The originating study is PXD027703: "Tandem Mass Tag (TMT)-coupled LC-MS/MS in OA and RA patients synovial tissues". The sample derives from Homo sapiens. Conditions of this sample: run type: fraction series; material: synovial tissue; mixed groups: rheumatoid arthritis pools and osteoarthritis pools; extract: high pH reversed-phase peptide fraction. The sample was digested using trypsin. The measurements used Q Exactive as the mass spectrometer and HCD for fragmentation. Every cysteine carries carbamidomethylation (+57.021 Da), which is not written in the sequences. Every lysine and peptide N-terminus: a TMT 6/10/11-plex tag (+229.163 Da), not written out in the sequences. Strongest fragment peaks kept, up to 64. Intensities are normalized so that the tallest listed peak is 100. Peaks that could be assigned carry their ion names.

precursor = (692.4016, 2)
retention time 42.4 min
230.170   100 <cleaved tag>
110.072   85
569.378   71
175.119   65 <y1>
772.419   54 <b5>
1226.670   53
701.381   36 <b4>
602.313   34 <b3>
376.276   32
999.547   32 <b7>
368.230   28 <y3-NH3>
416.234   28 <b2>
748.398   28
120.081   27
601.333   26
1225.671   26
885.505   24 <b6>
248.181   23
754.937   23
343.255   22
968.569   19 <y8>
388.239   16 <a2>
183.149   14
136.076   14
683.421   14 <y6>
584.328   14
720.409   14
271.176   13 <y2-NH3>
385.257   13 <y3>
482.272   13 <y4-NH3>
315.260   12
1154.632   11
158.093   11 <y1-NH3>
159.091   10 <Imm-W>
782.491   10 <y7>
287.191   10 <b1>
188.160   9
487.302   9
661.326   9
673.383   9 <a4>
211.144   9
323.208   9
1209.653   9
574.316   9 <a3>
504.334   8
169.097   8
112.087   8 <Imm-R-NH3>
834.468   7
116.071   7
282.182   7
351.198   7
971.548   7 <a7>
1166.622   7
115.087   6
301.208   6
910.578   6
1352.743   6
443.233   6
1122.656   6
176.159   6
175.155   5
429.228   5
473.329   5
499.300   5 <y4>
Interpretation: GEWVALNPLR
Certainty: 99%
Molecular formula: C61[13C]4H103N16[15N]O16 | Mass error: +1.0 ppm | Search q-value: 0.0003 | Protein match: Complement factor H (CFH, P08603) | Location: 69-78 | Taxon: Homo sapiens | Observed mass: 1382.789 Da | Order not shown by the fragments: P8-L9